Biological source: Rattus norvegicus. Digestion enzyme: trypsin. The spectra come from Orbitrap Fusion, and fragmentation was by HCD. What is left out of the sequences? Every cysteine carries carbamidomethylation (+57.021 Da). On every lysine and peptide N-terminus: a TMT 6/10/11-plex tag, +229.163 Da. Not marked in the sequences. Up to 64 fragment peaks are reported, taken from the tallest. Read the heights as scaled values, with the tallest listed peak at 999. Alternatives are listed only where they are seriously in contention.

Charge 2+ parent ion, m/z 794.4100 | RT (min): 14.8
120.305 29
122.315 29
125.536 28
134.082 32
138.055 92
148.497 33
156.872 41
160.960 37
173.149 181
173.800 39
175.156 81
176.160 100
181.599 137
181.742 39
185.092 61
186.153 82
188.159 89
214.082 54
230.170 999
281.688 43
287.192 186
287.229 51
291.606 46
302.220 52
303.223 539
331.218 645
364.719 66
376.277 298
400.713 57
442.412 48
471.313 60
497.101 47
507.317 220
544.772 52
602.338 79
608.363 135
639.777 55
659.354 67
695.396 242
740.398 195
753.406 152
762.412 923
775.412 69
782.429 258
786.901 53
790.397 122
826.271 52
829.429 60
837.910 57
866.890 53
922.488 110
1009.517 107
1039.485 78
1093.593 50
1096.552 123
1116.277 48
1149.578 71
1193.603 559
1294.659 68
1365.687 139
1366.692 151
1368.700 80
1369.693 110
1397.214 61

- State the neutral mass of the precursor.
  1586.805 Da, the result of (m/z minus 1.00728) times 2.

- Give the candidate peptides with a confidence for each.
  TPSSGM[+15.9949]SSTMK - near certain

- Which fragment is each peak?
  376.277	y1
507.317	y2
608.363	y3
695.396	y4
782.429	y5
331.218	b1
602.338	b4
659.354	b5
922.488	y7-CH4SO
1009.517	y8-CH4SO
1096.552	y9-CH4SO
1193.603	y10-CH4SO
829.429	b7-CH4SO
303.223	a1
762.412	p-CH4SO++
230.170	tag ion

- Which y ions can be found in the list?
  y1, y2, y3, y4 and y5.

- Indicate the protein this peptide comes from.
  E3 ubiquitin-protein ligase UBR4 (Ubr4, Q2TL32), residues 1732 to 1742; it is shared, with other genes numbering 1.

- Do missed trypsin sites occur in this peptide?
  It has none.

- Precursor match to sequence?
  A theoretical m/z of 794.4098 puts the error at +0.3 ppm.